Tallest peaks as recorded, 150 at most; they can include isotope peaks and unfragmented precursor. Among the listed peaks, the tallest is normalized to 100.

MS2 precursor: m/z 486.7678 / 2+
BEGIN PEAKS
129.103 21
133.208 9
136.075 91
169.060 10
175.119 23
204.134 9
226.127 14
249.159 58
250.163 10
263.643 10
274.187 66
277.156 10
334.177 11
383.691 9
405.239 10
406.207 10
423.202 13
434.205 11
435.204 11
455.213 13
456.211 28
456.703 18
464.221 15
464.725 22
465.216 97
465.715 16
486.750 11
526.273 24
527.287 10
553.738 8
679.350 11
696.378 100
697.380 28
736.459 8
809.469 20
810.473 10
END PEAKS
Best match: YLGLHDVR
Estimated confidence: 0.99
Elemental formula: C44H69N13O12
Theoretical neutral mass: 971.5189 Da
Error: +2.2 ppm
Intensity explained: 58%
Source protein: Isoform 2 of Mannan-binding lectin serine protease 1 (MASP1, P48740-2)
Location: 519-526
Protein's organism: Homo sapiens
Order not shown by the fragments: H5-D6
Assignments: 136.075 [Y immonium] | 175.119 [y1] | 249.159 [a2] | 250.163 [a2 13C] | 263.643 [y4^2+] | 274.187 [y2] | 277.156 [b2] | 334.177 [b3] | 405.239 [y7^2+] | 423.202 [int. GLHD] | 526.273 [y4] | 679.350 [y6-NH3] | 696.378 [y6] | 697.380 [y6 13C] | 809.469 [y7] | 810.473 [y7 13C]

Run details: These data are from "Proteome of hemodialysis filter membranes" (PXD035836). Sampled organism(s): Homo sapiens. Conditions of this sample: material: hemodialysis membrane eluate; clinical group: end stage renal disease; treatment: hemodialysis; extract: chaotropic buffer elution; time: day 9; method: Orbitrap Exploris 480 with FAIMS. Protein cleavage by trypsin. The fragmentation method was HCD.